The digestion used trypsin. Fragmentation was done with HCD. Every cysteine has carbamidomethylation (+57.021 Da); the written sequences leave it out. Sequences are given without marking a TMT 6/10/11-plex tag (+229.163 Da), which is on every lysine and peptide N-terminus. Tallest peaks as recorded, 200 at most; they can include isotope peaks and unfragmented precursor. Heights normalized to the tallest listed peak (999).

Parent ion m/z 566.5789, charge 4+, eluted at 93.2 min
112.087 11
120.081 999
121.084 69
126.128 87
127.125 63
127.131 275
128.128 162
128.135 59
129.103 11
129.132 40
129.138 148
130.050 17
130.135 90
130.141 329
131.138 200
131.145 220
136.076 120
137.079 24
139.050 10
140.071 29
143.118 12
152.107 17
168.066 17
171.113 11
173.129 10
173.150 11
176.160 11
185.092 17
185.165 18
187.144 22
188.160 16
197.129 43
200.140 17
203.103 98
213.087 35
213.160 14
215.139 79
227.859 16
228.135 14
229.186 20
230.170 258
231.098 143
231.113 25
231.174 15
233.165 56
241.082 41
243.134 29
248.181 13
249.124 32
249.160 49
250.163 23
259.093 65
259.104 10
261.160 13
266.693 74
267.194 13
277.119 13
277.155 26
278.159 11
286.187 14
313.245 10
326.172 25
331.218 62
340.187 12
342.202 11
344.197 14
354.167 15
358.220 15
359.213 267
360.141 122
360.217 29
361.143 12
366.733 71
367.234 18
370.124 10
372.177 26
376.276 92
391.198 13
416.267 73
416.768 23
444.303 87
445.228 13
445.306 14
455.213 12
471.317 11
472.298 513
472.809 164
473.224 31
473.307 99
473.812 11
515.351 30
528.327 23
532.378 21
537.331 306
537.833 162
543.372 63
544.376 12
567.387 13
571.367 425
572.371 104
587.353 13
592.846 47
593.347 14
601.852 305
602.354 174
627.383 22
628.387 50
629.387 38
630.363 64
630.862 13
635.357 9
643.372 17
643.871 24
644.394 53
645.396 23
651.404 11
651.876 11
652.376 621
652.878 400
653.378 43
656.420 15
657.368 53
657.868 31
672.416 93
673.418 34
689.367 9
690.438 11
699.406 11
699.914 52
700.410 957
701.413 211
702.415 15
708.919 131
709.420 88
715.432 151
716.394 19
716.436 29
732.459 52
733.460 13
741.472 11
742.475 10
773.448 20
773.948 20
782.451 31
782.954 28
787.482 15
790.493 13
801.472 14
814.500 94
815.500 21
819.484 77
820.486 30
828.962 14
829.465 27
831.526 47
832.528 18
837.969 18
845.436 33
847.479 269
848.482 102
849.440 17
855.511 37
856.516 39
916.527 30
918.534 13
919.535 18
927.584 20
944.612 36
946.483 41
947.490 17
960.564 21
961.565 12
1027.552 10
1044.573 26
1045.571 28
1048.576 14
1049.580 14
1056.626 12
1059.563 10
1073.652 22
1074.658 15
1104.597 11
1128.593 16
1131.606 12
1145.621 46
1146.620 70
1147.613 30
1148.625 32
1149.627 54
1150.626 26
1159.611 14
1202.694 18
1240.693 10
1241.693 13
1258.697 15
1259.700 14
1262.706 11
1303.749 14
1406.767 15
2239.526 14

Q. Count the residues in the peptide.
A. Residues: 15.

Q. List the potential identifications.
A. ELVEFLTEEIVAERK - 99%

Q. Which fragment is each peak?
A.
y1: 376.276
y2: 532.378
y2++: 266.693
y3++: 331.218
y4: 732.459
y4++: 366.733
y5: 831.526
y5++: 416.267
y6: 944.612
y6++: 472.809
y7: 1073.652
y7++: 537.331
y8: 1202.694
y8++: 601.852
y9: 1303.749
y9++: 652.376
y10++: 708.919
y11++: 782.451
b1: 359.213
b2: 472.298
b3: 571.367
b4: 700.410
b5: 847.479
b6: 960.564
y2-NH3: 515.351
y3-NH3: 644.394
y4-NH3: 715.432
y4-NH3++: 358.220
y5-NH3: 814.500
y6-NH3: 927.584
y7-NH3: 1056.626
y7-H2O++: 528.327
y8-H2O++: 592.846
y9-H2O++: 643.372
y10-H2O++: 699.914
y11-H2O++: 773.448
y12-H2O++: 837.969
b5-H2O: 829.465
a2: 444.303
a3: 543.372
a4: 672.416
a5: 819.484
int. VA-CO: 143.118
int. VA: 171.113
int. LV-CO: 185.165
int. LT-CO: 187.144
int. LT-H2O: 197.129
int. TE-CO: 203.103
int. TE-H2O: 213.087
int. LV: 213.160
int. LT: 215.139
int. TE: 231.098
int. FL-CO: 233.165
int. EE-H2O: 241.082
int. EI: 243.134
int. EF-CO: 249.124
int. EE: 259.093
int. FL: 261.160
int. EF: 277.119
int. LVE: 342.202
int. EEI-H2O: 354.167
int. TEE: 360.141
int. EEI: 372.177
int. LTEE: 473.224
Imm-R-NH3: 112.087
Imm-F: 120.081
cleaved tag: 230.170
reporter ion: 126.128
reporter ion: 127.125
reporter ion: 127.131
reporter ion: 128.128
reporter ion: 128.135
reporter ion: 129.132
reporter ion: 129.138
reporter ion: 130.135
reporter ion: 130.141
reporter ion: 131.138
reporter ion: 131.145
Imm-F isotope: 121.084
cleaved tag isotope: 231.174
y2++ isotope: 267.194
b1 isotope: 360.217
int. TEE isotope: 361.143
y4++ isotope: 367.234
y5++ isotope: 416.768
a2 isotope: 445.306
y6++ isotope: 473.307
y6++ 2nd isotope: 473.812
y7++ isotope: 537.833
a3 isotope: 544.376
b3 isotope: 572.371
y8-H2O++ isotope: 593.347
y8++ isotope: 602.354
y9-H2O++ isotope: 643.871
y3-NH3 isotope: 645.396
y9++ isotope: 652.878
y9++ 2nd isotope: 653.378
a4 isotope: 673.418
b4 isotope: 701.413
b4 2nd isotope: 702.415
y10++ isotope: 709.420
y4-NH3 isotope: 716.436
y4 isotope: 733.460
y11-H2O++ isotope: 773.948
y11++ isotope: 782.954
y5-NH3 isotope: 815.500
a5 isotope: 820.486
y5 isotope: 832.528
b5 isotope: 848.482
b6 isotope: 961.565
y7 isotope: 1074.658

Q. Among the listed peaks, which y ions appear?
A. y1, y2, y3, y4, y5, y6, y7, y8, y9, y10 and y11.

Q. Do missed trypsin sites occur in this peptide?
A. Missed after R14; count 1.

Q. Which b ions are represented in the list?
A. b1, b2, b3, b4, b5 and b6.

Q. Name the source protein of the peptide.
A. CG6459 protein (CG6459, A0APE4), residues 72 to 86; it is shared, with other genes numbering 1.